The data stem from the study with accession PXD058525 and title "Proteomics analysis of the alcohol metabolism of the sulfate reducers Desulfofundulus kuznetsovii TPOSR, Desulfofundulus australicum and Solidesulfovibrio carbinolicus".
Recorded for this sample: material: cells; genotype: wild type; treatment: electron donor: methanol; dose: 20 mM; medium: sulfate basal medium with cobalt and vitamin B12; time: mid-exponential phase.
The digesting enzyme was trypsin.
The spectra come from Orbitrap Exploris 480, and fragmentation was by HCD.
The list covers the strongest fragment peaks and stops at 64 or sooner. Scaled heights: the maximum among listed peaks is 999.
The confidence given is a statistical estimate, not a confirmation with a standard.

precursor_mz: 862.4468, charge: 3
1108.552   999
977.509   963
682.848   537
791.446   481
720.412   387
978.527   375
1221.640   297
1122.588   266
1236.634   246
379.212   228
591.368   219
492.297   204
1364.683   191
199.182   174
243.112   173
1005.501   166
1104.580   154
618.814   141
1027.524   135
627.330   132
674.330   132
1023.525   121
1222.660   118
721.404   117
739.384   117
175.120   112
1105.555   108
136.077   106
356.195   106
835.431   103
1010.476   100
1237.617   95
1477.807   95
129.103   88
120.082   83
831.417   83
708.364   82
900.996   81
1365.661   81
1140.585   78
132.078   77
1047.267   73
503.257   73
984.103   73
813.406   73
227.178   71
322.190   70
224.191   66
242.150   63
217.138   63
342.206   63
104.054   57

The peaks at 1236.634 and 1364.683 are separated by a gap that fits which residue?
The observed gap, 128.049, agrees with the residue mass of glutamine (Q), 128.059.

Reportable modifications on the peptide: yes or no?
No, none to report.

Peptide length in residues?
23 residues long.

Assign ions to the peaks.
y1 +R: 175.120
y2 +F: 322.190
y3 +G: 379.212
y4 +L: 492.297
y5 +V: 591.368
y6 +E: 720.412
y7 +A: 791.446
y9 +DA: 977.509
y10 +M: 1108.552
y11 +L: 1221.640
b2 +LL: 227.178
b3 +D: 342.206
b7: 835.431
b9 +ST: 1023.525
b10 +V: 1122.588
b11 +N: 1236.634
b11++: 618.814
b12 +Q: 1364.683
b12++: 682.848
b13++ +L: 739.384
b9-H2O: 1005.501
b9-H2O++: 503.257
b10-H2O: 1104.580
b10-NH3: 1105.555
b12-NH3++: 674.330
a2: 199.182
internal QL: 242.150
internal NQ: 243.112
internal NQL: 356.195
immonium M: 104.054
immonium F: 120.082

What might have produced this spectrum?
1. LLDLDHQSTVNQLMDAAEVLGFR [confident, 99%]

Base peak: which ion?
The m/z 1108.552 peak is y10, meaning the last 10 residues (MDAAEVLGFR), charge 1+.